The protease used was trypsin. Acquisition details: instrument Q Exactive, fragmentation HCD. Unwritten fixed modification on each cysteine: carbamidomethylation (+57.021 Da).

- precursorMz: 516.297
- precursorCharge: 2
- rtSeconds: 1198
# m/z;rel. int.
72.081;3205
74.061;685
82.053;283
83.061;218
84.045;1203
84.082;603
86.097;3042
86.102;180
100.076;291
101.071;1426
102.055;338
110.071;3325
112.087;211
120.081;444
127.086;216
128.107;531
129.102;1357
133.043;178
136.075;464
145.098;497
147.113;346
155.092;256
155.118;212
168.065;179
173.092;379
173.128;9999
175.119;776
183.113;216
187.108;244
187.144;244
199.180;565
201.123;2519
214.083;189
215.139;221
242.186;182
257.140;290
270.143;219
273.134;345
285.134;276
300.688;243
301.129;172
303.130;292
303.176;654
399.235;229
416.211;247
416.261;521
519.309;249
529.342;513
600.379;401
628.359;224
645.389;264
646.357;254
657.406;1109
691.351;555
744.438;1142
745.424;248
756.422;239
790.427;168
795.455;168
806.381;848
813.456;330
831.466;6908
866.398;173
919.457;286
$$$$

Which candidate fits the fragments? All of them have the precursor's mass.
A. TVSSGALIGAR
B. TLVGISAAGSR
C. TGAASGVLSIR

Final answer: A, TVSSGALIGAR. Matches among the b and y ions: 9 for A, 2 for B and 1 for C.

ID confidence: 0.99
Ions assigned:
m/z 175.12: y1
m/z 303.18: y3
m/z 416.26: y4
m/z 529.34: y5
m/z 600.38: y6
m/z 657.41: y7
m/z 744.44: y8
m/z 831.47: y9
m/z 201.12: b2
m/z 399.24: y4-NH3
m/z 813.46: y9-H2O
m/z 183.11: b2-H2O
m/z 270.14: b3-H2O
m/z 74.06: a1
m/z 173.13: a2
m/z 187.11: int. VS
m/z 303.13: int. SSGA
m/z 72.08: V immonium
m/z 86.10: L/I immonium
m/z 112.09: R-NH3 immonium